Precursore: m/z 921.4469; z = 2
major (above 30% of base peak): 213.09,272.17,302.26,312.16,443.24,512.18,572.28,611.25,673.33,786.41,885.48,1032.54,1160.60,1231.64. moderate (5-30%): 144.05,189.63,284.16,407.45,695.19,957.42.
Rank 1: C(+39.99)GVPDVAQFVLTEGNPR
Posterior probability: 70%
Other possibilities: none of these (30%)
Annotation:
213.09 internal PD
272.17 y2
312.16 internal VPD
443.24 y4
512.18 b5
572.28 y5
611.25 b6
673.33 y6
786.41 y7
885.48 y8
957.42 b9
1032.54 y9
1160.60 y10
1231.64 y11

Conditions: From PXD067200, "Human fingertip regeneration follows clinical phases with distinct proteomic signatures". The sample was sourced from Homo sapiens. Conditions of this sample: material: wound fluid; clinical group: fingertip amputation wound; treatment: silicone finger cap. Digest: trypsin. Instrument | Q Exactive HF.